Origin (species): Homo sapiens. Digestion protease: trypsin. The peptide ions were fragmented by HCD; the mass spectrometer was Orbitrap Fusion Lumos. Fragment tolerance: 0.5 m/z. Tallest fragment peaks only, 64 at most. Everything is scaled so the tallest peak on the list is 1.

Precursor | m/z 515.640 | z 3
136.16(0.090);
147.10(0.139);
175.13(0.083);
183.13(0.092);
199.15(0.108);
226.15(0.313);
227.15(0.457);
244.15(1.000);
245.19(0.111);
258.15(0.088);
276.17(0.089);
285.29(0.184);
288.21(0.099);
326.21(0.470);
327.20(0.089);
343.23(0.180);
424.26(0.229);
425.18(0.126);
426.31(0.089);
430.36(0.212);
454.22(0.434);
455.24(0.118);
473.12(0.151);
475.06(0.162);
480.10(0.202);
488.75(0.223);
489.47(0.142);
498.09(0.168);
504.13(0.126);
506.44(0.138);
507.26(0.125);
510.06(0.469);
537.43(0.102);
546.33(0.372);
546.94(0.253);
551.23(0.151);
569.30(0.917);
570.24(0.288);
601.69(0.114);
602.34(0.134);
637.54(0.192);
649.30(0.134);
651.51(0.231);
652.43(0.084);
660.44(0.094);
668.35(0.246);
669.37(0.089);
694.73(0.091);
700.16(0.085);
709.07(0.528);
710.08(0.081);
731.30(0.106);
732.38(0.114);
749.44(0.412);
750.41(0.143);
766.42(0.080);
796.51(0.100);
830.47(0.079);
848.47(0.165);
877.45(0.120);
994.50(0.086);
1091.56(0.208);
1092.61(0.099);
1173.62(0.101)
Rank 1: KPEVPPTKVPEVPK - very high
PTMs: none | Elemental formula: C72H121N17O20 | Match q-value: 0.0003 | From protein: Titin (TTN, Q8WZ42) | Protein's organism: Homo sapiens | Precursor neutral mass: 1543.898 Da
Marked peaks: 147.10 is y(1), 226.15 is b(2), 227.15 is y(2)-17, 244.15 is y(2), 276.17 is b(5)^2, 285.29 is y(5)^2, 326.21 is b(9)^3 or y(3)-17, 343.23 is y(3), 430.36 is b(8)-18^2, 454.22 is b(4), 488.75 is b(9)^2 or y(9)-18^2, 498.09 is y(9)^2, 537.43 is b(10)^2 or y(10)-18^2, 546.33 is y(10)^2, 551.23 is b(5) or y(5)-18, 569.30 is y(5), 570.24 is y(5) 13C, 602.34 is b(11)^2, 651.51 is b(12)^2 or y(12)-18^2, 660.44 is y(12)^2, 668.35 is y(6), 669.37 is y(6) 13C, 700.16 is b(13)^2 or y(13)-18^2, 709.07 is y(13)^2, 749.44 is b(7), 750.41 is b(7) 13C, 796.51 is y(7), 877.45 is b(8), 994.50 is y(9), 1091.56 is y(10), 1092.61 is y(10) 13C, 1173.62 is y(11)-17